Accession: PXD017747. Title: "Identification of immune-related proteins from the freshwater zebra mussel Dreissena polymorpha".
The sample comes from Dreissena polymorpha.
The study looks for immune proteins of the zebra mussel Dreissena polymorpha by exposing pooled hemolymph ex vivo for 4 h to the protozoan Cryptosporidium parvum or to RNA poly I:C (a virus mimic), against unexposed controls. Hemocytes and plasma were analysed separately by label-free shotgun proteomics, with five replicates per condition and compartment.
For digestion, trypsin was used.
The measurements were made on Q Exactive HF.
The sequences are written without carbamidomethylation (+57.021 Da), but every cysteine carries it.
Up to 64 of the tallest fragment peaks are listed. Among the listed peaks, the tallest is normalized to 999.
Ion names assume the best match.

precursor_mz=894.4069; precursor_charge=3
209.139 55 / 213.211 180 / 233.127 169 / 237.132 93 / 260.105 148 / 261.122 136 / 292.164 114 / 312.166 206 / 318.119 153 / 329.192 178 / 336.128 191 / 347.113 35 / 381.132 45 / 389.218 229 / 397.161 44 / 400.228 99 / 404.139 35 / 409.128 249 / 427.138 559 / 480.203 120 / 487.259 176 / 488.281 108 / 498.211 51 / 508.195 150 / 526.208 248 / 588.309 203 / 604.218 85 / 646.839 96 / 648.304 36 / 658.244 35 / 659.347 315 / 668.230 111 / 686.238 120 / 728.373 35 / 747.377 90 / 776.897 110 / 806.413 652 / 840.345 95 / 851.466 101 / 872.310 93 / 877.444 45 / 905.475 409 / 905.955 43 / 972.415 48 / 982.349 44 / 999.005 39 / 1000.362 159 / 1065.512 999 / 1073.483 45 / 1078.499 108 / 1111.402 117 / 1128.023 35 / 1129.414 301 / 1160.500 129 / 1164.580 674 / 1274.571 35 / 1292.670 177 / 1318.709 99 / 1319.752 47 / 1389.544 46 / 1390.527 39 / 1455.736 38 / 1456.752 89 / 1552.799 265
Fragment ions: y_3 +PGR = 329.192; y_4 +A = 400.228; y_5 +S = 487.259; y_6 +T = 588.309; y_7 +A = 659.347; y_8 +F = 806.413; y_9 +V = 905.475; y_10 +C = 1065.512; y_11 +V = 1164.580; y_12 +K = 1292.670; y_12^2+ = 646.839; y_13 +Y = 1455.736; y_13^2+ = 728.373; y_14 +P = 1552.799; y_14^2+ = 776.897; y_19^2+ = 1078.499; y_20^2+ +V = 1128.023; b_3 +ECH = 427.138; b_4 +V = 526.208; b_5 +C = 686.238; b_6 +W = 872.310; b_8 +GA = 1000.362; b_9 +E = 1129.414; b_11 +PY = 1389.544; y_3-NH3 = 312.166; b_3-H2O = 409.128; b_4-H2O = 508.195; b_5-H2O = 668.230; b_8-H2O = 982.349; b_9-H2O = 1111.402; a_4 = 498.211; a_5 = 658.244; HV-CO internal = 209.139; PY-CO internal = 233.127; HV internal = 237.132; VC internal = 260.105; PY internal = 261.122; YK internal = 292.164; CW internal = 347.113; PYK internal = 389.218; CHV internal = 397.161; CWG internal = 404.139; PYKV internal = 488.281
Top candidate: ECHVCWGAEPYKVCVFATSAPGR
Probability: 0.75